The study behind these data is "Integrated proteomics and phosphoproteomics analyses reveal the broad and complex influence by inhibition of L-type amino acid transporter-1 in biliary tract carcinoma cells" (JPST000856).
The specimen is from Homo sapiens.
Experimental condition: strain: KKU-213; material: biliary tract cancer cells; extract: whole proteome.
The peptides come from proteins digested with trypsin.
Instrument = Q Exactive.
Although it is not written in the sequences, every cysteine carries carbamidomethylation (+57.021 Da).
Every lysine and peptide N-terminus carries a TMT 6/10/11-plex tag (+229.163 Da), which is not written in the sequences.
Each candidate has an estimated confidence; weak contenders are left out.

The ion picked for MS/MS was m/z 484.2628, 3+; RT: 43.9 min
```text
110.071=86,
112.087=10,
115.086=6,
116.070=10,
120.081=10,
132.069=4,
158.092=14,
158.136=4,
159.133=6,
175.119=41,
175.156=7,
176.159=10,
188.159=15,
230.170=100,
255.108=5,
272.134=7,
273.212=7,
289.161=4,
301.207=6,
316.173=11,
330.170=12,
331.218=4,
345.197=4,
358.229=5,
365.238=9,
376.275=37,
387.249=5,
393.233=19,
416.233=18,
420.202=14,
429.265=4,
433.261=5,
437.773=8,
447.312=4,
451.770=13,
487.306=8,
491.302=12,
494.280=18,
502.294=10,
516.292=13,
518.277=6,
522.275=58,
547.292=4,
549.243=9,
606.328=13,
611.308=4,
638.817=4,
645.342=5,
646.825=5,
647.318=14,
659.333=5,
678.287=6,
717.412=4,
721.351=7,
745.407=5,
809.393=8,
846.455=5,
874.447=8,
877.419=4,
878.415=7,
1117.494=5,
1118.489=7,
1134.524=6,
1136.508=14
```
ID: ADKEEMNR
How sure: confident, 99%
Precursor mass error: +1.0 ppm; Explained intensity: 34%; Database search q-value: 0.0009; Protein's organism: Homo sapiens; Precursor neutral mass: 1449.767 Da; Order not shown by the fragments: none
Peak annotations: 230.17 cleaved tag, 175.12 y1, 416.23 b2, 420.20 y3, 158.09 y1-NH3, 451.77 b4 2+, 516.29 b5 2+, 112.09 immonium R-NH3, 549.24 y4, 273.21 a1, 272.13 y2-NH3, 301.21 b1, 678.29 y5, 518.28 y6 2+, 387.25 b3 2+, 289.16 y2